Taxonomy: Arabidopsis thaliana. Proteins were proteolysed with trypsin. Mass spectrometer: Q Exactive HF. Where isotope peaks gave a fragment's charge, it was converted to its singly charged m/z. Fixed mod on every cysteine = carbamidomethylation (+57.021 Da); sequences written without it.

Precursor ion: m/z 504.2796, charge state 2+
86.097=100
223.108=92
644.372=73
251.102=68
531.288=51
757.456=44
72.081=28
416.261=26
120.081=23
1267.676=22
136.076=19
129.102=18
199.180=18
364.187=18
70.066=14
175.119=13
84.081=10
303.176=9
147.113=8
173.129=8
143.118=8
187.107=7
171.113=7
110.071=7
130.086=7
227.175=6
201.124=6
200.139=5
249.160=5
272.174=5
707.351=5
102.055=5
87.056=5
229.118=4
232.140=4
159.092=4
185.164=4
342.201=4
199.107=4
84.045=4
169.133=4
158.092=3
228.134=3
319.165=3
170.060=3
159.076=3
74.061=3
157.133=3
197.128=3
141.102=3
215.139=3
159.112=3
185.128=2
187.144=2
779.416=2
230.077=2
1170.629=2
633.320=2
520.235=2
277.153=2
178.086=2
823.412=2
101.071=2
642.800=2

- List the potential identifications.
  SYIIDIAGR (prob. 0.99)

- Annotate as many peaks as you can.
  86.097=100 [imm. L/I]
223.108=92 [a2]
644.372=73 [y6]
251.102=68 [b2]
531.288=51 [y5]
757.456=44 [y7]
72.081=28 [unassigned]
416.261=26 [y4]
120.081=23 [unassigned]
1267.676=22 [unassigned]
136.076=19 [imm. Y]
129.102=18 [unassigned]
199.180=18 [II-CO internal]
364.187=18 [b3]
70.066=14 [unassigned]
175.119=13 [y1]
84.081=10 [unassigned]
303.176=9 [y3]
147.113=8 [unassigned]
173.129=8 [unassigned]
143.118=8 [unassigned]
187.107=7 [unassigned]
171.113=7 [unassigned]
110.071=7 [unassigned]
130.086=7 [unassigned]
227.175=6 [II internal]
201.124=6 [ID-CO internal]
200.139=5 [unassigned]
249.160=5 [YI-CO internal]
272.174=5 [unassigned]
707.351=5 [unassigned]
102.055=5 [unassigned]
87.056=5 [unassigned]
229.118=4 [ID internal]
232.140=4 [y2]
159.092=4 [unassigned]
185.164=4 [unassigned]
342.201=4 [IID internal]
199.107=4 [unassigned]
84.045=4 [unassigned]
169.133=4 [unassigned]
158.092=3 [y1-NH3]
228.134=3 [unassigned]
319.165=3 [unassigned]
170.060=3 [unassigned]
159.076=3 [unassigned]
74.061=3 [unassigned]
157.133=3 [IA-CO internal]
197.128=3 [unassigned]
141.102=3 [unassigned]
215.139=3 [unassigned]
159.112=3 [unassigned]
185.128=2 [IA internal]
187.144=2 [unassigned]
779.416=2 [unassigned]
230.077=2 [unassigned]
1170.629=2 [unassigned]
633.320=2 [unassigned]
520.235=2 [unassigned]
277.153=2 [YI internal]
178.086=2 [unassigned]
823.412=2 [unassigned]
101.071=2 [unassigned]
642.800=2 [unassigned]

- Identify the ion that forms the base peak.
  Peak at m/z 86.097, assigned imm. L/I: the immonium ion of leucine or isoleucine.

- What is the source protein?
  At1g01440 (At1g01440, Q6NQ63), residues 619 to 627; the same sequence is also encoded elsewhere (other genes: 1).

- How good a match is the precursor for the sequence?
  Calc. m/z 504.2796, error -0.1 ppm.